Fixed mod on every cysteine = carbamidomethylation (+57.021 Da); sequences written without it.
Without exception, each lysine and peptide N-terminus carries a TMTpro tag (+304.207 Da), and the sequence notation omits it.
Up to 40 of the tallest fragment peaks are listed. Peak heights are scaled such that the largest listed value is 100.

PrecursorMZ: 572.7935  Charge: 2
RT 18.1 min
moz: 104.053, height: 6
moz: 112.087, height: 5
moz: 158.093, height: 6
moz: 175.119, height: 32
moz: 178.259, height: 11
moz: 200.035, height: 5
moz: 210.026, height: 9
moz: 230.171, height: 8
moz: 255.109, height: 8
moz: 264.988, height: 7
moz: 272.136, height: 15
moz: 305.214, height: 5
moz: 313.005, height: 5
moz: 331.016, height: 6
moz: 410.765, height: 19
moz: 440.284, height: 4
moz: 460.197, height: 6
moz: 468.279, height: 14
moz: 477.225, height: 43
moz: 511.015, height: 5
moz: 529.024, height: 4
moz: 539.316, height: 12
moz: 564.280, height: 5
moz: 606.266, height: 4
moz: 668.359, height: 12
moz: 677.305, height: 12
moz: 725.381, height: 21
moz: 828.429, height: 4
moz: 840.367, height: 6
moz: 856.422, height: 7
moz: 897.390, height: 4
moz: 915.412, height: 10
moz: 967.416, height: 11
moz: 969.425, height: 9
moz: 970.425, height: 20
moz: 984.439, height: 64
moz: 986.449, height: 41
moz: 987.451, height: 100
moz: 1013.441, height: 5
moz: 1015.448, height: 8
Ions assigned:
477.225 → y4
175.119 → y1
725.381 → b4
272.136 → y2-NH3
468.279 → b1
677.305 → y6
668.359 → b3
539.316 → b2
856.422 → b5
460.197 → y4-NH3
158.093 → y1-NH3
104.053 → immonium M
305.214 → tag ion
112.087 → immonium R-NH3
564.280 → precursor-NH3++
828.429 → a5
440.284 → a1
606.266 → y5
Leading candidate: YAEGMNR, high, 99%
Calculated mass: 1143.5667 Da
Mass error: +5.0 ppm
Explained intensity: 37%
Bond coverage: 6 of 6
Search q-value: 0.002
Measured neutral mass: 1143.572 Da
Cleavage: one end was not made by the enzyme

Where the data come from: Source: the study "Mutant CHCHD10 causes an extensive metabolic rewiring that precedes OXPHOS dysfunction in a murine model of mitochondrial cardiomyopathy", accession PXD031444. Derived from Mus musculus. The sample: material: heart. The proteins underwent trypsin digestion. Setup: Orbitrap Fusion Lumos, HCD.